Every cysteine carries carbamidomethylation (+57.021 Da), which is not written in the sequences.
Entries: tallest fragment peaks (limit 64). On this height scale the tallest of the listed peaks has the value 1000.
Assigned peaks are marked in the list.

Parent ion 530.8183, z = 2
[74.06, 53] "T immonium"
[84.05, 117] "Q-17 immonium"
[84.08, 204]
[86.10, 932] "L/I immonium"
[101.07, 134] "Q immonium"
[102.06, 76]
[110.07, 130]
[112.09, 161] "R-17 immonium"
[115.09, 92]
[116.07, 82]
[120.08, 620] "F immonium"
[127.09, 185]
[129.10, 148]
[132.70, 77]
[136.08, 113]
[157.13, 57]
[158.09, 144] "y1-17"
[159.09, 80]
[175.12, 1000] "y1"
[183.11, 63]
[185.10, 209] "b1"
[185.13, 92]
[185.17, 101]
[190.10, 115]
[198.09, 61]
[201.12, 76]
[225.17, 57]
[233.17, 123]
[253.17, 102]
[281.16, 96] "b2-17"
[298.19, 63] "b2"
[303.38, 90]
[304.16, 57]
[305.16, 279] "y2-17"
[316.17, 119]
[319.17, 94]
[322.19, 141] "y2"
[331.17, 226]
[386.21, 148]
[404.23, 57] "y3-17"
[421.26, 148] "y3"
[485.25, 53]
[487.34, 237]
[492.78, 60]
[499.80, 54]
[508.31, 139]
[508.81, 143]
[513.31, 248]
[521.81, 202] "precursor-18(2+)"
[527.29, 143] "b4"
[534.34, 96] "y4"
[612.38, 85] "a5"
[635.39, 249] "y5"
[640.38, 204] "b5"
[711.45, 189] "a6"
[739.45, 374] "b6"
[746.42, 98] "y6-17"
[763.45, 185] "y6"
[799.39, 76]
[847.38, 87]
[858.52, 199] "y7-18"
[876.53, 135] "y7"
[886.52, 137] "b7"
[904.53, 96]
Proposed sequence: [Formyl]-RLQTIVFR, highly likely, 85%
Mods: formylation on the N-terminus
Monoisotopic mass: 1059.6189 Da
Error: +3.0 ppm
Intensity explained: 62%
Backbone bonds with an ion: 7 of 7
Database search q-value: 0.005
Source protein: Small ribosomal subunit protein uS4 (rps4, Q6LXN0)
Residues: 105-112

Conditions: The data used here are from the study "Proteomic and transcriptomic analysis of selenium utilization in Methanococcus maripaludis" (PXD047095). Biological source: Methanococcus maripaludis. Conditions of this sample: strain: JJ (DSM 2067); genome: CP026606; material: cells; medium: McSe medium. The sample was digested using trypsin. The measurements used Q Exactive as the mass spectrometer and HCD for fragmentation.